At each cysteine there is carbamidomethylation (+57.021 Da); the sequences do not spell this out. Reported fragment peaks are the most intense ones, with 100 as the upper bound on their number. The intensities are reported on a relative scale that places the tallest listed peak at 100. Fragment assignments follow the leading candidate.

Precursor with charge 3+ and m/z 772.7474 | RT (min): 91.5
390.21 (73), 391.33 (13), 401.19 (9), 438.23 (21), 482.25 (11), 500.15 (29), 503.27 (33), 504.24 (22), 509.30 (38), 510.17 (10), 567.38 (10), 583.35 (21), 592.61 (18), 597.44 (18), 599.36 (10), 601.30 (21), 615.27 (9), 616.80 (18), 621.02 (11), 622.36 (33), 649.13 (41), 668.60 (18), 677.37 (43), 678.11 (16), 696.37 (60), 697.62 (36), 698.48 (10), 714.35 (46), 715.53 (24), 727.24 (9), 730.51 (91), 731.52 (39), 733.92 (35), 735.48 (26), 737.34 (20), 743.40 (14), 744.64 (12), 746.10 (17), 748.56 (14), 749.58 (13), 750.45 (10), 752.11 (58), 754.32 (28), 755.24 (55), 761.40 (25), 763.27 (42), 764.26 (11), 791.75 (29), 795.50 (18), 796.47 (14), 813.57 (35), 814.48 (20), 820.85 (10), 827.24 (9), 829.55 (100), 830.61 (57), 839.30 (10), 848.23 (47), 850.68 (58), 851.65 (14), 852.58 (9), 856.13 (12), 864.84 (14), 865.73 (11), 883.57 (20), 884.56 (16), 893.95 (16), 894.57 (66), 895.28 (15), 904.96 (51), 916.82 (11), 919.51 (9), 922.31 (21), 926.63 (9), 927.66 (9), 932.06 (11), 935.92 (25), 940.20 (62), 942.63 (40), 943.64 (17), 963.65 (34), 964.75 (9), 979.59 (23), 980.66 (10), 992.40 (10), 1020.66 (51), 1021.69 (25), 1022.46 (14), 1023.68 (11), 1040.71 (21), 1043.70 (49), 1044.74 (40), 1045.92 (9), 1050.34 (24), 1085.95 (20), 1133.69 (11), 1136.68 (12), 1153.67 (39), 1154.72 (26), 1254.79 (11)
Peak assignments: 438.23 = y4, 509.30 = y5, 622.36 = y6, 735.48 = y7, 850.68 = y8, 963.65 = y9, 1020.66 = y10, 1133.69 = y11, 567.38 = y11++, 922.31 = y17++, 979.59 = y18++, 592.61 = b11++, 649.13 = b12++, 677.37 = b13++, 733.92 = b14++, 791.75 = b15++, 848.23 = b16++, 904.96 = b17++, 940.20 = b18++, 1050.34 = b20++, 1085.95 = b21++, 510.17 = y5 13C, 851.65 = y8 13C, 964.75 = y9 13C
Rank 1: AMGVDPQQKVELGIDLLAYGAK (99%)
Formula: C103H170N26O32S
Precursor mass error: +0.4 ppm
Intensity explained: 28%
Bonds covered: 12 of 21
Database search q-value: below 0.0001
Protein match: Myozenin-1 (Myoz1, Q9JK37)
Species: Mus musculus

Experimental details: Origin (species): Mus musculus. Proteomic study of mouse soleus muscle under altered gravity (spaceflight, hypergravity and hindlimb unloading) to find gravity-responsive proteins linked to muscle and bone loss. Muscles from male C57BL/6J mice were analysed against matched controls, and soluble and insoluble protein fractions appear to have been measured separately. Sample details: strain: C57BL/6J; material: soleus muscle; treatment: hypergravity. Enzymatic digestion was performed using trypsin. Spectra from LTQ Orbitrap Elite. Fragment tolerance: 0.5 m/z.